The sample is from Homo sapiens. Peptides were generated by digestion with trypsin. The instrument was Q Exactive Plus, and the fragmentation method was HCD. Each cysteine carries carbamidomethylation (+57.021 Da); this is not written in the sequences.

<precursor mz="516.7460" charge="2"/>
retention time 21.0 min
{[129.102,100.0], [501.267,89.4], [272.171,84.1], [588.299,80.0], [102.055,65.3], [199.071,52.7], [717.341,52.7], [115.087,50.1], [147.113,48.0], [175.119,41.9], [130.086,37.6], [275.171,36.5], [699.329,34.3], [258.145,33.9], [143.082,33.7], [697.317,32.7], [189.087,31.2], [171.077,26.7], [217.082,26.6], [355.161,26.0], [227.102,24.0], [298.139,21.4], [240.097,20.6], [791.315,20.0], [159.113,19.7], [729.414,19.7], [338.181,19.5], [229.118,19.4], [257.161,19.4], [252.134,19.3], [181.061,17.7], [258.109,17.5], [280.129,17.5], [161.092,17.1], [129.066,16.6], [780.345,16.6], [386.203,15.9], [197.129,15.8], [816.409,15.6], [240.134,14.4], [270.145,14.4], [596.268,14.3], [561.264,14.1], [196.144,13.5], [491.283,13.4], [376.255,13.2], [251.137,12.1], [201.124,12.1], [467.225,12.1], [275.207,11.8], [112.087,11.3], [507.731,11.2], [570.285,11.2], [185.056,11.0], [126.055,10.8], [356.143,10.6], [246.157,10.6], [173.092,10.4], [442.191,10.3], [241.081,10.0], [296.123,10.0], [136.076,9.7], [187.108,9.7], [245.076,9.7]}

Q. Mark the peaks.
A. 147.113 = y(1) +K; 275.171 = y(2) +Q; 501.267 = y(4) +PE; 251.137 = y(4)(2+); 588.299 = y(5) +S; 717.341 = y(6) +E; 816.409 = y(7) +V; 217.082 = b(2) +ES; 129.102 = y(1)-H2O; 130.086 = y(1)-NH3; 257.161 = y(2)-H2O; 258.145 = y(2)-NH3; 386.203 = y(3)-H2O; 570.285 = y(5)-H2O; 699.329 = y(6)-H2O; 199.071 = b(2)-H2O; 298.139 = b(3)-H2O; 102.055 = a(1); 189.087 = a(2); 159.113 = SV-CO internal; 187.108 = SV internal; 201.124 = VE-CO internal; 227.102 = PE internal; 229.118 = VE internal; 240.097 = EQ-H2O internal; 258.109 = EQ internal; 355.161 = PEQ internal; 442.191 = SPEQ internal

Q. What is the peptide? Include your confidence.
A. ESVESPEQK
P(correct): 0.99